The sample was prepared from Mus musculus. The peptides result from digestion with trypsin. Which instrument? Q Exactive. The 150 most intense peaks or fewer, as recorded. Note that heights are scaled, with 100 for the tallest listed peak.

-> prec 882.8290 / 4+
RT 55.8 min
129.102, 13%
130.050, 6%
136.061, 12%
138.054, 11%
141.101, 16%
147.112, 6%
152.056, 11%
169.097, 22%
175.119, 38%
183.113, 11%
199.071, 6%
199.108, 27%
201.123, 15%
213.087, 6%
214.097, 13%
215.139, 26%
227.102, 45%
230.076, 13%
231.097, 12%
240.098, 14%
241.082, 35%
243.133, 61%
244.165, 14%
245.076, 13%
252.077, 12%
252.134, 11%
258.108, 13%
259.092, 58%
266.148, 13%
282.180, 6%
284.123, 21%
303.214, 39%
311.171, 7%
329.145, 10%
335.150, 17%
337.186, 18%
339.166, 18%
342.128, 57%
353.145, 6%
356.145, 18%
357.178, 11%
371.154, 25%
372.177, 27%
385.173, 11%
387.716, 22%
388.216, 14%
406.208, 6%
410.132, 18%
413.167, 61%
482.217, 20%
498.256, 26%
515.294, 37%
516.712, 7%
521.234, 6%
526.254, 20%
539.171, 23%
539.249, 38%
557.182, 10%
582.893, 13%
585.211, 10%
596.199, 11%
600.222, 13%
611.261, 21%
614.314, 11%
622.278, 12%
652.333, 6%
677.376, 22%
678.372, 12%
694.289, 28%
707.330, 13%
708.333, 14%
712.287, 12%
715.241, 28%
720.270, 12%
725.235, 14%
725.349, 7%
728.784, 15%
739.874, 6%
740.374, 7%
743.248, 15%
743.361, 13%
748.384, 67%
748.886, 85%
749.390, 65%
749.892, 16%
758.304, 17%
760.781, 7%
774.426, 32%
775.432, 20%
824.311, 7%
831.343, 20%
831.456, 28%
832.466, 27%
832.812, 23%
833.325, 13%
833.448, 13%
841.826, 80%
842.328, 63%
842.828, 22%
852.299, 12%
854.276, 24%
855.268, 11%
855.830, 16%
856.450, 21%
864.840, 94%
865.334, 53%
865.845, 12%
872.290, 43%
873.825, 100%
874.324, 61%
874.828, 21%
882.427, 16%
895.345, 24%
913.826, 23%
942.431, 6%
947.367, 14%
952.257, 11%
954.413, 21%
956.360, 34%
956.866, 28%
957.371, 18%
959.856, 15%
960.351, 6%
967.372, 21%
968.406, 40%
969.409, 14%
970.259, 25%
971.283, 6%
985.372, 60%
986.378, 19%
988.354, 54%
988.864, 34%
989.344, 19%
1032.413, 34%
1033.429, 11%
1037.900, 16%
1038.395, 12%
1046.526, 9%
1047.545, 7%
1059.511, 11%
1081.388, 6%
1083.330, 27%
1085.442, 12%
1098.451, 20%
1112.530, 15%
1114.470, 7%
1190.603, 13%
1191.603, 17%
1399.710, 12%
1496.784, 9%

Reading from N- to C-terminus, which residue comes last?
R, arginine.

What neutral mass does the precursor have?
3527.287 Da = 4 × (m/z − 1.00728).

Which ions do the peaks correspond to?
175.119 → y1 +R
335.150 → y2 +C[Carbamidomethyl]
482.217 → y3 +F
611.261 → y4 +E
758.304 → y5 +M[Oxidation]
895.345 → y6 +H
1032.413 → y7 +H
516.712 → y7^2
760.781 → y11^2
873.825 → y13^2 +PE
582.893 → y13^3
959.856 → y15^2 +GD
988.354 → y16^2 +G
1037.900 → y17^2 +V
245.076 → b2 +ED
970.259 → b8
1083.330 → b9 +I
728.784 → y11-64^2
841.826 → y13-64^2
956.360 → y16-64^2
557.182 → b5-98
743.248 → b7-98
872.290 → b8-98
952.257 → b8-18
985.372 → b9-98
1098.451 → b10-98
230.076 → internal GGD
329.145 → internal VGGD
342.128 → internal DPE
356.145 → internal PEE
372.177 → internal EEI
715.241 → internal PEEEDD
842.328 → y13-64^2 M+1
842.828 → y13-64^2 M+2
874.324 → y13^2 M+1
874.828 → y13^2 M+2
956.866 → y16-64^2 M+1
957.371 → y16-64^2 M+2
960.351 → y15^2 M+1
986.378 → b9-98 M+1
988.864 → y16^2 M+1
1038.395 → y17^2 M+1

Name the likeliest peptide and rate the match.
{"EDNS[Phospho]EGEEILEEVGGDPEEEDDHHM[Oxidation]EFC[Carbamidomethyl]R": 0.99}